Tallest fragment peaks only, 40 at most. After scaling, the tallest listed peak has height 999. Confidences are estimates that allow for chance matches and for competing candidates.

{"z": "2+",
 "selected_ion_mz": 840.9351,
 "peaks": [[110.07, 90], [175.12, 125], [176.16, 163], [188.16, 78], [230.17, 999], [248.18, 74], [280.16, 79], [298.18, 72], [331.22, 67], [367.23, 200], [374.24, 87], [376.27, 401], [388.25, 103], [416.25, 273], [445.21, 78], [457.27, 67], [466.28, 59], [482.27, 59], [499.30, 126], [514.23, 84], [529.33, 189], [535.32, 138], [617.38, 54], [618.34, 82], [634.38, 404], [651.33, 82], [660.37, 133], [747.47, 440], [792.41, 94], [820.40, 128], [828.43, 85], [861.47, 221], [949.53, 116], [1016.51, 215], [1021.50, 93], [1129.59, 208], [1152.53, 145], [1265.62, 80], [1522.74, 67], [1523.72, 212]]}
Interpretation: [TMT6plex]-WIMC[Carbamidomethyl]PLC[Carbamidomethyl]DK[TMT6plex]
Certainty: secure
Molecular formula: C69[13C]8H123N15[15N]2O18S3
Calculated monoisotopic mass: 1679.8603 Da
Precursor error: -2.8 ppm
Intensity explained: 45%
From protein: Anoctamin (NEMVEDRAFT_v1g30994, A7RKU8)
Protein positions: 230-238
Organism: Nematostella vectensis
Measured neutral mass: 1679.856 Da
Order taken from the database: P5-L6, C7-D8
Fragment assignments: 230.17 is tag ion | 376.27 is y1 | 388.25 is a1 | 416.25 is b1 | 529.33 is b2 | 651.33 is y3 | 660.37 is b3 | 792.41 is a4 | 820.40 is b4 | 861.47 is y5 | 1021.50 is y6 | 1152.53 is y7 | 1265.62 is y8

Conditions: Sample organism: Nematostella vectensis. Conditions of this sample: material: decellularized mesoglea (extracellular matrix). Cleaved with trypsin. Note that the instrument was Q Exactive.